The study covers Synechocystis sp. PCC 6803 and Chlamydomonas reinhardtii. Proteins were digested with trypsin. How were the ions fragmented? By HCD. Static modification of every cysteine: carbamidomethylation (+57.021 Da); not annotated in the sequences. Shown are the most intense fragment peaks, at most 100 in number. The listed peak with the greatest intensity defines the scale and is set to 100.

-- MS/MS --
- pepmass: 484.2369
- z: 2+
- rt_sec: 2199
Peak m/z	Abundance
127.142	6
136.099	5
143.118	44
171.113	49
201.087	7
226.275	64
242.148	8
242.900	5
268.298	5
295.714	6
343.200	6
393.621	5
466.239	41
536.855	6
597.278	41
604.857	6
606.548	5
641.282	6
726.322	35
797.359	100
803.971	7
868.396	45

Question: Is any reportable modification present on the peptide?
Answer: No, none.

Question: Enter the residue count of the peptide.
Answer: 9 residues long.

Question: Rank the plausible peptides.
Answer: VAAEMGAYR (0.99)

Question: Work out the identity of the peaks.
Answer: {"y7": 797.359, "b2": 171.113, "y8": 868.396, "a2": 143.118, "y4": 466.239, "y5": 597.278, "y6": 726.322, "b3": 242.148, "AE internal": 201.087}

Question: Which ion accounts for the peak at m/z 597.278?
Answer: The identity of the m/z 597.278 peak is y5: the last 5 residues (MGAYR), charge 1+.